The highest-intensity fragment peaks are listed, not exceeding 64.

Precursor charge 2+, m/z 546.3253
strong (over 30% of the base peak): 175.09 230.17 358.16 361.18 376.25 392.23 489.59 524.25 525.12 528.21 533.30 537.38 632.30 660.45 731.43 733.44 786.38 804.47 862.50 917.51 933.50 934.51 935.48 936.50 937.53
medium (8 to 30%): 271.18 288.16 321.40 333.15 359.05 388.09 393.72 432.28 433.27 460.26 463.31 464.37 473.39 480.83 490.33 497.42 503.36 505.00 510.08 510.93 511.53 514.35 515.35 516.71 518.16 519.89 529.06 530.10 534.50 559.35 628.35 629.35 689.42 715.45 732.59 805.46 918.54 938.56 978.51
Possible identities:
1) [TMT6plex]-MATVTALR (very strong, 99%)
Molecular formula: C44[13C]4H87N12[15N]O13S
Precursor mass error: -1.0 ppm
Intensity explained: 36%
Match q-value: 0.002
Neutral mass: 1090.636 Da
Peptide ends: one end was not made by the enzyme
Residues whose order the peaks leave open: none
Interpreted peaks: p-H2O++ 537.38, b6 804.47, y7 731.43, b7 917.51, b5 733.44, b4 632.30, b1 361.18, b3 533.30, y6 660.45, y1 175.09, b5-H2O 715.45, b2 432.28, a1 333.15, y2-NH3 or y5-H2O++ 271.18, b3-H2O 515.35, b6 iso1 805.46, y7 iso1 732.59, y4 460.26, b7 iso1 918.54, y5 559.35, y2 288.16

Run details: The material is from Mus musculus. Peptides were generated by digestion with trypsin. Measured on Orbitrap Fusion Lumos (CID). Fragments were measured at unit resolution, so match them within 0.5 m/z.